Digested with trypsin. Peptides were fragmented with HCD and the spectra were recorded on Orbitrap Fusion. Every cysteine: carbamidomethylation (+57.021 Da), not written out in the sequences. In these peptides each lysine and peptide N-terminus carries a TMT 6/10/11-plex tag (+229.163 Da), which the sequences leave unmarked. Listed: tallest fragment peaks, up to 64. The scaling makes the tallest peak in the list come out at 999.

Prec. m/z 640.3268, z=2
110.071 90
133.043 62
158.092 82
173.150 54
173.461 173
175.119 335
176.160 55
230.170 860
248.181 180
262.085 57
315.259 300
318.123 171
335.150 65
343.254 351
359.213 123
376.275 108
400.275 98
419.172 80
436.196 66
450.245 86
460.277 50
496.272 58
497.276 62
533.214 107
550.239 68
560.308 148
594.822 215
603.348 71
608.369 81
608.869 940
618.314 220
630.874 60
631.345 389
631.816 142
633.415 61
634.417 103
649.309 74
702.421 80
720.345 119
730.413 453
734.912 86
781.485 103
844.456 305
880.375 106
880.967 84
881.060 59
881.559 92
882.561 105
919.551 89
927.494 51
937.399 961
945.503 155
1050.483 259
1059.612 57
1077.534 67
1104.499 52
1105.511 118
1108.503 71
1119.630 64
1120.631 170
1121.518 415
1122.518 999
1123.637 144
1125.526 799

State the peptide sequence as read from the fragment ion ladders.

Converting the precursor at m/z 640.3268 (2+) to neutral mass gives 1278.639 Da.

The y series goes from the C-terminus, and its starting value is water plus a proton (19.018):
y1 175.119: +156.101 = R
y2 335.150: +160.031 = C(+57.02)
y3 436.196: +101.046 = T
y4 550.239: +114.043 = N
y5 649.309: +99.070 = V
y6 720.345: +71.036 = A
y7 880.375: +160.030 = C(+57.02)
y8 937.399: +57.024 = G
From the last y ion to the intact peptide (MH+): 342.25 = L/I with the terminal +229.16

b ladder (N-terminus first), start = proton (1.007):
b1 343.254: +342.247 = L/I with the terminal +229.16
b2 400.275: +57.021 = G
b3 560.308: +160.033 = C(+57.02)
b4 631.345: +71.037 = A
b5 730.413: +99.068 = V
b6 844.456: +114.043 = N
b7 945.503: +101.047 = T
Subtract the last b ion from the whole peptide (MH+, less water): 316.13 = a gap (could be C(+57.02) + R, in either order)

Calculated mass 1278.638 Da; matched peptide IGCAVNTCR. Telling L from I takes more than these masses.

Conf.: very high
Fragment ions: 133.043 [imm C(cam)]; 158.092 [y1-NH3+]; 175.119 [y1+]; 230.170 [intact tag]; 315.259 [a1+]; 318.123 [y2-NH3+]; 335.150 [y2+]; 343.254 [b1+]; 400.275 [b2+]; 419.172 [y3-NH3+]; 436.196 [y3+]; 533.214 [y4-NH3+]; 550.239 [y4+]; 560.308 [b3+]; 603.348 [a4+]; 631.345 [b4+]; 631.816 [prec-NH3++]; 649.309 [y5+]; 702.421 [a5+]; 720.345 [y6+]; 730.413 [b5+]; 844.456 [b6+]; 880.375 [y7+]; 927.494 [b7-H2O+]; 937.399 [y8+]; 945.503 [b7+]